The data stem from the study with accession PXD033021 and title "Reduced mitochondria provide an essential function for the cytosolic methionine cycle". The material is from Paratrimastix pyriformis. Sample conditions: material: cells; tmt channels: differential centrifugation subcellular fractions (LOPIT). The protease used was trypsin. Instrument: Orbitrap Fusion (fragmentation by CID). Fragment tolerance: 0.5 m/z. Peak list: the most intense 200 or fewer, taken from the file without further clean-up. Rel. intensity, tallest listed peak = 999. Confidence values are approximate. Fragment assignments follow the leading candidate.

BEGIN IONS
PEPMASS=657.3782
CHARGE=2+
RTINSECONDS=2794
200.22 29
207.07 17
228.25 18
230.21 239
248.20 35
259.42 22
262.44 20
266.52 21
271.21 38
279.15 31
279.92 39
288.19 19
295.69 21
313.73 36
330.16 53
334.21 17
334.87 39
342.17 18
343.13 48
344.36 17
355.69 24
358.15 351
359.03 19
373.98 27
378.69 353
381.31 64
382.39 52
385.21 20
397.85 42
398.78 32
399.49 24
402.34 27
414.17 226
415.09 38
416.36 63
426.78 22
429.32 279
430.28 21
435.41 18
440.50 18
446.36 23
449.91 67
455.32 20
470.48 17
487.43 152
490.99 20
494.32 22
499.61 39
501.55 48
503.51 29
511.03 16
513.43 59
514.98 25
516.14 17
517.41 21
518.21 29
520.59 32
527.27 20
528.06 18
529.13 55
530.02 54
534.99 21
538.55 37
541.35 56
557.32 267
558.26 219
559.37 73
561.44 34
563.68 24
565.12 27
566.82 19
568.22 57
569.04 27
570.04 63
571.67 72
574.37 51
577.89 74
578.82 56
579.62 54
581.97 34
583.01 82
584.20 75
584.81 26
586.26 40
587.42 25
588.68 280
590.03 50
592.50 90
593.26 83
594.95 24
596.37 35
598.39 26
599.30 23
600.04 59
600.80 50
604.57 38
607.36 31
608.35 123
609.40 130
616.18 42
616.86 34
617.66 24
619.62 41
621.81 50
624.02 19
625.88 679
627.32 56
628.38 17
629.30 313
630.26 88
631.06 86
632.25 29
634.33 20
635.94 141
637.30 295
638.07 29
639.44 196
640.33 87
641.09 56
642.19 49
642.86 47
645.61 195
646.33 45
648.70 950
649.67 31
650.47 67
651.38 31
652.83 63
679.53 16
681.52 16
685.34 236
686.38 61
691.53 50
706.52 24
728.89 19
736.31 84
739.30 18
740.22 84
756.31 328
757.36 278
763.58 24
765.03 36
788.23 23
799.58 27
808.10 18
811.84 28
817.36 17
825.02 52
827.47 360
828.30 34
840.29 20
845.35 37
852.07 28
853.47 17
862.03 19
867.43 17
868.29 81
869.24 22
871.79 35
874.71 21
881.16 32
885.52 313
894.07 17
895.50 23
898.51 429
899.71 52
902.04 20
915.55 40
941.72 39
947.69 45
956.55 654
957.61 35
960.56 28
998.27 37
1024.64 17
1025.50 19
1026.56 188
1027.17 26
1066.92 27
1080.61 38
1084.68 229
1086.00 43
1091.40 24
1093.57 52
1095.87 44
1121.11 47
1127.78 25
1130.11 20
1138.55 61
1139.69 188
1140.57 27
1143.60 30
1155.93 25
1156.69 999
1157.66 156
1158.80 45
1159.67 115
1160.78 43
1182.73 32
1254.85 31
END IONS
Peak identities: 416.36 [y3]; 487.43 [y4]; 629.30 [y6]; 885.52 [y8]; 956.55 [y9]; 358.15 [b1]; 429.32 [b2]; 557.32 [b3]; 685.34 [b4]; 756.31 [b5]; 827.47 [b6]; 898.51 [b7]; 1026.56 [b8]; 1139.69 [b9]; 541.35 [y5-NH3]; 648.70 [p-H2O 2+]; 359.03 [b1 M+1]; 430.28 [b2 M+1]; 630.26 [y6 M+1]; 686.38 [b4 M+1]; 828.30 [b6 M+1]; 957.61 [y9 M+1]; 1140.57 [b9 M+1]
Ranked matches:
- [+229.1629]-QAQQAAAQLR, 99%
Error: +0.3 ppm
Intensity explained: 34%
Bond coverage: 9 of 9
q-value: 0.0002
Protein match: Uncharacterized protein (PAPYR_731, A0ABQ8UUB5)
Species: Paratrimastix pyriformis